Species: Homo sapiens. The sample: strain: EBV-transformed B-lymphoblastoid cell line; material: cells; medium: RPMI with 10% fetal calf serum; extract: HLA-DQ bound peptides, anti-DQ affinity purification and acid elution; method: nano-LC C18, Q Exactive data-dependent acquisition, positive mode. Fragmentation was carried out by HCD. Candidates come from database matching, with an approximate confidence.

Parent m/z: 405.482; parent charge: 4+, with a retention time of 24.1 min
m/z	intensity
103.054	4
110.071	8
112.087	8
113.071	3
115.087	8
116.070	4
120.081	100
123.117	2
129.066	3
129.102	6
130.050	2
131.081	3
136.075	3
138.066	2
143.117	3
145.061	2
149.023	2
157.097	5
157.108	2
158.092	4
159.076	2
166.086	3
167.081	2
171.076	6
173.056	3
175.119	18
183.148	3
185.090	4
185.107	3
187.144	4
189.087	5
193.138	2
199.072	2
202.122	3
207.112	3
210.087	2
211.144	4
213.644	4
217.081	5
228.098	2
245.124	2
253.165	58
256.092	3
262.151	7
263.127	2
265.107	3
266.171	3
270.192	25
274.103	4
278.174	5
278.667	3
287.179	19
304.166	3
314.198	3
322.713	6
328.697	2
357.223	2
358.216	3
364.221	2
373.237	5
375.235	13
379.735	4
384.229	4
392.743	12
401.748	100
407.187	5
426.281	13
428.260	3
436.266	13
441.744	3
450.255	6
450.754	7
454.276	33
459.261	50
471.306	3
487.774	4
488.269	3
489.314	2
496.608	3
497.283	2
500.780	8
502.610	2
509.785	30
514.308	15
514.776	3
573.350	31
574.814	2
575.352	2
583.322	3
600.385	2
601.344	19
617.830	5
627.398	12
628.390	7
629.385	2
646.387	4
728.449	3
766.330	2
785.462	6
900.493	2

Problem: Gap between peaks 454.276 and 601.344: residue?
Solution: Spacing 147.068 -> phenylalanine (F), residue mass 147.068.

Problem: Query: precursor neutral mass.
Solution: The expression (m/z − 1.00728) × 4 evaluates to 1617.899 Da.

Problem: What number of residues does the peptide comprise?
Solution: Peptide length = 14 residues.

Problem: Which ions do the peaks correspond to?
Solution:
175.119 y(1)
262.151 y(2)
375.235 y(3)
266.171 y(4)(2+)
322.713 y(5)(2+)
373.237 y(6)(2+)
401.748 y(7)(2+)
459.261 y(8)(2+)
509.785 y(9)(2+)
583.322 y(10)(2+)
502.610 y(13)(3+)
270.192 b(2)
454.276 b(4)
601.344 b(5)
157.108 y(1)-H2O
158.092 y(1)-NH3
245.124 y(2)-NH3
357.223 y(3)-H2O
514.308 y(4)-NH3
627.398 y(5)-NH3
314.198 y(5)-NH3(2+)
785.462 y(7)-NH3
392.743 y(7)-H2O(2+)
900.493 y(8)-NH3
450.255 y(8)-H2O(2+)
500.780 y(9)-H2O(2+)
617.830 y(11)-H2O(2+)
253.165 b(2)-NH3
436.266 b(4)-H2O
426.281 a(4)
573.350 a(5)
131.081 internal-GT-CO
145.061 internal-DG-CO
159.076 internal-GT
173.056 internal-DG
189.087 internal-TD-CO
199.072 internal-TD-H2O
217.081 internal-TD
256.092 internal-TDG-H2O
274.103 internal-TDG
428.260 internal-GTIR
112.087 imm R-NH3
120.081 imm F
450.754 y(8)-H2O(2+) iso1

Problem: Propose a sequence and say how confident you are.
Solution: LRPSFTDGTIRLSR
Reliability: confident, 99%